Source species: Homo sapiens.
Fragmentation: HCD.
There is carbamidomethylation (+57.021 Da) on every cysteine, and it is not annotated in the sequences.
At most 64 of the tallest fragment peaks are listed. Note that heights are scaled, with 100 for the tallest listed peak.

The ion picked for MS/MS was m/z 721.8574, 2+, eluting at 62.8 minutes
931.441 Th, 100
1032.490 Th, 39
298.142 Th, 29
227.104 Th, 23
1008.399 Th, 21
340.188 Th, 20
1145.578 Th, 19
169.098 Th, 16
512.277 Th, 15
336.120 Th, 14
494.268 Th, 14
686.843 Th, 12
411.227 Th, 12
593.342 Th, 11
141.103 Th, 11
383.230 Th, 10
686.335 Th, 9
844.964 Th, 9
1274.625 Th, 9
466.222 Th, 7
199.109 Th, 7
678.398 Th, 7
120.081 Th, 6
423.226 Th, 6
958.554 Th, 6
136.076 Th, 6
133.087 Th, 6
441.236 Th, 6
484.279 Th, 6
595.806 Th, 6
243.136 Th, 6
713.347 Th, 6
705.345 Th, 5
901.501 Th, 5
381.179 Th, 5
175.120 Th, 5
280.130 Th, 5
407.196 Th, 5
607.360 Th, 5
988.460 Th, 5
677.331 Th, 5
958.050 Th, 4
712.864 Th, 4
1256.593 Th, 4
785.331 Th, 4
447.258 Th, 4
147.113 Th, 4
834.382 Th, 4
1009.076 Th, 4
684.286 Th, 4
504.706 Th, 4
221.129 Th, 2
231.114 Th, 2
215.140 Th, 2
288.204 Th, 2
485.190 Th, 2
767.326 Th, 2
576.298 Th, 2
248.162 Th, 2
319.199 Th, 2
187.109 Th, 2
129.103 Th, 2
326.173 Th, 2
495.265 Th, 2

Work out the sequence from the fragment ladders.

Precursor m/z = 721.8574, charge = 2+, neutral mass = 1441.700 Da.

y ions, from the C-terminus, starting at water plus a proton (19.018):
y1 147.113: +128.095 = K
y2 248.162: +101.049 = T
y3 319.199: +71.037 = A
y4 447.258: +128.059 = Q
y5 576.298: +129.040 = E
y6 705.345: +129.047 = E
y7 834.382: +129.037 = E
y8 931.441: +97.059 = P
y9 1032.490: +101.049 = T
y10 1145.578: +113.088 = L/I
y11 1274.625: +129.047 = E
Whole peptide (MH+) minus the last y ion: 168.08 = a gap that could be A + P

b ladder, read from the N-terminal end, beginning with a proton (1.007):
b2 169.098: +168.091 = a gap that could be A + P
b3 298.142: +129.044 = E
b4 411.227: +113.085 = L/I
b5 512.277: +101.050 = T

Sequence with mass gaps: [168.091]ELTPEEEQATK. Each L may be isoleucine.

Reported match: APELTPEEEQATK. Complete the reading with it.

AP accounts for the 168.091 gap (calc. 168.090).
Total: 1441.694 Da calculated, 1441.700 Da from the precursor.

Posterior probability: 99%
Fragment assignments:
129.103,y1-H2O
141.103,a2
147.113,y1
169.098,b2
199.109,internal TP
215.140,internal LT
227.104,internal PE
243.136,internal EL
248.162,y2
280.130,b3-H2O
298.142,b3
319.199,y3
340.188,internal PEL
383.230,a4
411.227,b4
441.236,internal PELT
447.258,y4
466.222,y8++
484.279,a5
485.190,internal PEEE
494.268,b5-H2O
512.277,b5
576.298,y5
677.331,y12-H2O++
684.286,internal PEEEQA
686.335,y12++
705.345,y6
713.347,precursor-NH3++
834.382,y7
931.441,y8
1032.490,y9
1145.578,y10
1256.593,y11-H2O
1274.625,y11